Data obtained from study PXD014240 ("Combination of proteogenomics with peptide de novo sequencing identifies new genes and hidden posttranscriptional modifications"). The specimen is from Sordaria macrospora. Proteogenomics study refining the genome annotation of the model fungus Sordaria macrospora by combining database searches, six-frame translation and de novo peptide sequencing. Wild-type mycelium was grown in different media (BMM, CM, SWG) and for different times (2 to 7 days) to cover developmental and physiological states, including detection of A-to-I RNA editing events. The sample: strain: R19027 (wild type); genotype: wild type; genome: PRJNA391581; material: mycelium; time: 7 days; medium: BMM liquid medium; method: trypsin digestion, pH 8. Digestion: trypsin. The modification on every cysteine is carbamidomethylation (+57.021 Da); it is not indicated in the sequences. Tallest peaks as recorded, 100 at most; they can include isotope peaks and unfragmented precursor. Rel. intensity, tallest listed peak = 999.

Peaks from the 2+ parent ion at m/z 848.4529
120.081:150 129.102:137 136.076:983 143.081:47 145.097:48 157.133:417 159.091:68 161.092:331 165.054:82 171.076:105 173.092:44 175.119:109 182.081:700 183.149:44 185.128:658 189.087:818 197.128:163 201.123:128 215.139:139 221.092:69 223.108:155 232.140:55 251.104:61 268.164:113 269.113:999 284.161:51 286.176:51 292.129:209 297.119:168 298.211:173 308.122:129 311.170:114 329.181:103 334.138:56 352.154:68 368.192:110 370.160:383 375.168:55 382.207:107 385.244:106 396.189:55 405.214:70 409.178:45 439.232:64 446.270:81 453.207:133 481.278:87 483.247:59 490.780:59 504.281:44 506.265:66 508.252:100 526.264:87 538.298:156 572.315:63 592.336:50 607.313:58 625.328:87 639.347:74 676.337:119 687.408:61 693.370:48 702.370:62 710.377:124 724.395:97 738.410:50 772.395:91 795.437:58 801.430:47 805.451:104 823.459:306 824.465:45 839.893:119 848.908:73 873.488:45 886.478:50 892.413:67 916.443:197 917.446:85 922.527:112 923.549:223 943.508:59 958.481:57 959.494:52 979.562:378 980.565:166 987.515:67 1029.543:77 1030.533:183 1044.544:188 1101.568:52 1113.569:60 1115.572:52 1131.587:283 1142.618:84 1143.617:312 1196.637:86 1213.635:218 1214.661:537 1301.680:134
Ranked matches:
1) AILSGPAGGVVGYAITSY	firm, 99%
Modifications: none; Elemental formula: C78H122N18O24; Calculated monoisotopic mass: 1694.8879 Da; Cleavages seen: 12 of 17; From protein: 5-oxoprolinase (SMACR_03136, A0A8S8ZXX1); Residues: 315-332; Species: Sordaria macrospora; Precursor neutral mass: 1694.891 Da; Peptide ends: one end was not made by the enzyme; Residues whose order the peaks leave open: A1-I2, G5-G9
Identified fragments: 136.076 -> Imm-Y | 157.133 -> a2 | 161.092 -> internal-TS-CO | 171.076 -> internal-TS-H2O | 182.081 -> y1 | 185.128 -> b2 | 189.087 -> internal-TS | 197.128 -> internal-IT-H2O | 201.123 -> internal-LS | 215.139 -> internal-IT | 221.092 -> internal-GY | 251.104 -> y2-H2O | 268.164 -> internal-AIT-H2O | 269.113 -> y2 | 286.176 -> internal-AIT | 292.129 -> internal-GYA | 298.211 -> b3 | 352.154 -> y3-H2O | 370.160 -> y3 | 382.207 -> internal-PAGGV | 385.244 -> b4 | 405.214 -> internal-GYAI | 481.278 -> internal-PAGGVV | 483.247 -> y4 | 592.336 -> b7-H2O | 724.395 -> b9 | 805.451 -> b10-H2O | 823.459 -> b10 | 824.465 -> b10 isotope | 922.527 -> b11 | 979.562 -> b12 | 980.565 -> b12 isotope | 1142.618 -> b13 | 1213.635 -> b14